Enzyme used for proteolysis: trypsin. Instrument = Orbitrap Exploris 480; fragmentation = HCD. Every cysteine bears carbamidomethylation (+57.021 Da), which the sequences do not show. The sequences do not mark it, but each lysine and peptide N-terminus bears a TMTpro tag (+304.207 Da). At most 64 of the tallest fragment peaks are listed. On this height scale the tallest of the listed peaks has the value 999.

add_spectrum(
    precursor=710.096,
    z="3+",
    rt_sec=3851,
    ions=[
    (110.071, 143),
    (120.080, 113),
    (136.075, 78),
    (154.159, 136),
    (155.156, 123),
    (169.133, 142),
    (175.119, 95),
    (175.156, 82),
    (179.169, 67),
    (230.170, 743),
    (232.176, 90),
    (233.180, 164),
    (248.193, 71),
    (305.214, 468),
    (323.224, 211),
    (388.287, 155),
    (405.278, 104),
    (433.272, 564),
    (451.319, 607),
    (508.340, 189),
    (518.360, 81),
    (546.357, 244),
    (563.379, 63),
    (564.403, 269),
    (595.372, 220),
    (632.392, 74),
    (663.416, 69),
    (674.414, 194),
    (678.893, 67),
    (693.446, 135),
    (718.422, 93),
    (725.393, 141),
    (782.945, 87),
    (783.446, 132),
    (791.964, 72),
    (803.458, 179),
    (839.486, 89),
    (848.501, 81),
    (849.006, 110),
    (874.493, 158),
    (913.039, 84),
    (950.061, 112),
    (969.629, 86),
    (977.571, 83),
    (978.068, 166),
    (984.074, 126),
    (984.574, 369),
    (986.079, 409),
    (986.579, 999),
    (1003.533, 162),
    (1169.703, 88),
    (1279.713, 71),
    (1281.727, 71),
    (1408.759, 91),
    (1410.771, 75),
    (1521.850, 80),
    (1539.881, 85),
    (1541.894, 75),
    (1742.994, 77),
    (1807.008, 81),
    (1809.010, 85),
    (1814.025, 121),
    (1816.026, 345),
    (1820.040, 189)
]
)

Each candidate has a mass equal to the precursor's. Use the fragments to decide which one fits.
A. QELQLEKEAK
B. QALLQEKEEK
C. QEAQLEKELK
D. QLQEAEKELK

Selected: D, QLQEAEKELK. Matched ions (b and y): 6 for A, 4 for B, 11 for C and 16 for D.

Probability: 99%
Marked peaks:
whole tag 305.214
a1 405.278
b1 433.272
y1 451.319
a2 518.360
b2 546.357
y4 2+ 563.379
y2 564.403
y6 2+ 663.416
b3 674.414
y3 693.446
b7 2+ 718.422
b8 2+ 782.945
y8-NH3 2+ 783.446
y8 2+ 791.964
b4 803.458
b9 2+ 839.486
y9 2+ 848.501
y9 2+ M+1 849.006
b5 874.493
b6 1003.533